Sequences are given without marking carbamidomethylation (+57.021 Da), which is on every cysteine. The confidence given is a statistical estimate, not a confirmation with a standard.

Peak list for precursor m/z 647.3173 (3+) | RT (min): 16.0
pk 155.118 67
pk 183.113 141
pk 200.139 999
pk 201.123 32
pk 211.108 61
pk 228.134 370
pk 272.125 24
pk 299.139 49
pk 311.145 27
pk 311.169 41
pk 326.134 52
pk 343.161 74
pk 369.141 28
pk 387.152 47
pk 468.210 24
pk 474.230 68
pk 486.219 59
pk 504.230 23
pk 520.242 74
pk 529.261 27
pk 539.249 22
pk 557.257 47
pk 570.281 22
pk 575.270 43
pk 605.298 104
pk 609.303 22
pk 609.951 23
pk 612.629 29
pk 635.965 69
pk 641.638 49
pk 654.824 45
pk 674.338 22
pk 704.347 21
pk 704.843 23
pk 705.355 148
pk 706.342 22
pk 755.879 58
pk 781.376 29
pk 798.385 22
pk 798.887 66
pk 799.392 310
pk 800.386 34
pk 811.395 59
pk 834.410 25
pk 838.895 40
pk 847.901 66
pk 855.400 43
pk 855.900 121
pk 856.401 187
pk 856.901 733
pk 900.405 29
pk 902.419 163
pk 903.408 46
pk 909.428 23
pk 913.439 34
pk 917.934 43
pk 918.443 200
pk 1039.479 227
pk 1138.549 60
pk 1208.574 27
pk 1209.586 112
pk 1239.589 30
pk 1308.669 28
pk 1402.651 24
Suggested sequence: NLDSTTVAVHGEEIYCK[Label:2H(4)]
Certainty: very high, 99%
Elemental formula: C82H126[2H]4N22O30S
Precursor mass error: +0.3 ppm
Explained intensity: 70%
Backbone bonds with an ion: 12 of 16
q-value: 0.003
Source protein: Cysteine and glycine-rich protein 1 (CSRP1, P21291)
Protein's organism: Homo sapiens
Precursor neutral mass: 1938.930 Da
Order not fixed by the main ion series: G11-I14, C16-K17
Peak labels: 183.113 -> TV-H2O internal; 200.139 -> a2; 201.123 -> TV internal; 211.108 -> b2-NH3; 228.134 -> b2; 311.169 -> y2; 326.134 -> b3-NH3; 343.161 -> b3; 474.230 -> y3; 520.242 -> y8++; 570.281 -> y4-NH3; 605.298 -> y10++; 609.303 -> y16+++; 641.638 -> prec-NH3+++; 654.824 -> y11++; 705.355 -> y12++; 755.879 -> y13++; 799.392 -> y14++; 847.901 -> y15-H2O++; 856.901 -> y15++; 902.419 -> y7; 913.439 -> y16++; 1039.479 -> y8; 1138.549 -> y9; 1209.586 -> y10; 1308.669 -> y11

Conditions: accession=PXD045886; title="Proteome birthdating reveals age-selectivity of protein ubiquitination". The sample derives from Homo sapiens. The study develops proteome birthdating, which barcodes proteins by their time of synthesis with NeuCode isotopic lysine labels, to measure turnover and the age distribution of ubiquitinated proteins in human cells. These two runs are vehicle (DMSO) treated replicates. Experimental condition: treatment: vehicle (DMSO). Digestion was done with trypsin. Run on Orbitrap Fusion Lumos, fragmented with HCD.